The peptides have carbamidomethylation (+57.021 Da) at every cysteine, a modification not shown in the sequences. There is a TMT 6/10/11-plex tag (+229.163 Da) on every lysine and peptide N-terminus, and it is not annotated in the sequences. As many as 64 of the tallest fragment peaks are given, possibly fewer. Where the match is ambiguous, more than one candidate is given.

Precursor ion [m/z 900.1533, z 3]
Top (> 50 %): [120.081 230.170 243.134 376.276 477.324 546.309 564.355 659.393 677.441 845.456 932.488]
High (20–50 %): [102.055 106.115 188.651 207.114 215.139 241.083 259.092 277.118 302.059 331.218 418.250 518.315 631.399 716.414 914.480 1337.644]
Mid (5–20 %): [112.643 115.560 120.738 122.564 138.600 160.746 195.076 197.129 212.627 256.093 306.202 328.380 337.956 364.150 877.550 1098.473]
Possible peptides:
1. TSQIGESFEEILEETVISTK, 99%
Error: +0.5 ppm; Matched intensity: 79%; Cleavages seen: 13 of 19; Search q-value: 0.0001; Protein: Alpha-internexin (INA, Q16352); Protein positions: 463-482; Taxon: Homo sapiens; Precursor neutral mass: 2697.438 Da; Order taken from the database: F8-E10, I11-E14, T15-V16
Interpreted peaks: {"120.081": "Imm-F", "564.355": "y3", "230.170": "whole tag", "845.456": "b6", "546.309": "b3", "659.393": "b4", "376.276": "y1", "932.488": "b7", "677.441": "y4", "243.134": "internal EI", "477.324": "y2", "1337.644": "b10", "914.480": "b7-H2O", "241.083": "internal EE-H2O", "259.092": "internal EE", "716.414": "b5", "215.139": "internal EI-CO", "631.399": "a4", "102.055": "Imm-E", "518.315": "a3", "277.118": "internal FE", "331.218": "b1", "418.250": "b2", "877.550": "y6", "364.150": "internal ESF"}

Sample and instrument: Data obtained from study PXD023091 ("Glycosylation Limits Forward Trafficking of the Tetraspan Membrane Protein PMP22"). organism=Homo sapiens. Conditions of this sample: strain: HEK293; material: cell lysate; treatment: anti-myc co-immunoprecipitation (PMP22 bait); extract: anti-myc immunoprecipitate; method: TMT 6-plex, MudPIT LC-MS/MS. Proteolysis: trypsin. Peptides were fragmented with HCD.